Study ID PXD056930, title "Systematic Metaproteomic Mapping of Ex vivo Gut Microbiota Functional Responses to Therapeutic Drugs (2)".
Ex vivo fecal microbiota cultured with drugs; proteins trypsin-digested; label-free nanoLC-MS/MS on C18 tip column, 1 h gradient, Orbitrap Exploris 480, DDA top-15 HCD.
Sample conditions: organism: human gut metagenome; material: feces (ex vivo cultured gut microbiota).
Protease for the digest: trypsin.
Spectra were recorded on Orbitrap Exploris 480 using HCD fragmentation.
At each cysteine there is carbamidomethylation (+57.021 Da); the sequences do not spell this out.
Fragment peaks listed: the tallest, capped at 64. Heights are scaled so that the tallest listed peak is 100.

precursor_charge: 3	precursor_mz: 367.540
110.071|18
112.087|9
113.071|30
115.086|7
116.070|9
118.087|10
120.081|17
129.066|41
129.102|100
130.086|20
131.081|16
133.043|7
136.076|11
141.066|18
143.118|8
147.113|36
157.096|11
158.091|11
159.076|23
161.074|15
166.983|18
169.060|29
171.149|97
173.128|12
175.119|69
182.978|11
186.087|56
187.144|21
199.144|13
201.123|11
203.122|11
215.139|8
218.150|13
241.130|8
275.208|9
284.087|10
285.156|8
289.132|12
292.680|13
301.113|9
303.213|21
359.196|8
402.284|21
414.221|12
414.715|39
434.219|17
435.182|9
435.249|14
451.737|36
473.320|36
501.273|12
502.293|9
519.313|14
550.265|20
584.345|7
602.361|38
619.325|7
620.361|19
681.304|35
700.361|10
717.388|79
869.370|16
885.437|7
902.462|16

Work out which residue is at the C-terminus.
Arginine [R].

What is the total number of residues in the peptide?
It has 10 residues.

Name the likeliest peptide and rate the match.
VVGQDEAVKR
Probability: 0.99
Other possibilities: nothing close

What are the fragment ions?
112.087	Imm-R-17
129.102	int VG-28
157.096	int VG
158.091	y1-17
171.149	a2
175.119	y1
186.087	int GQ
199.144	b2
285.156	int VGQ
292.680	y5-18(2+)
301.113	int GQD
303.213	y2
359.196	y6(2+)
402.284	y3
414.221	y7-18(2+)
414.715	y7-17(2+)
451.737	y8(2+)
473.320	y4
501.273	y9(2+)
584.345	y5-18
602.361	y5
700.361	y6-17
717.388	y6
885.437	y8-17
902.462	y8

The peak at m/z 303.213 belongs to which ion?
The peak at m/z 303.213 is the ion y2, which here means the last 2 residues (KR), charge 1+.

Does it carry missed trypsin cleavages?
1 missed, following K9.

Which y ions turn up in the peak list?
y1, y2, y3, y4, y5, y6, y8 and y9.

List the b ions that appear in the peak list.
b2.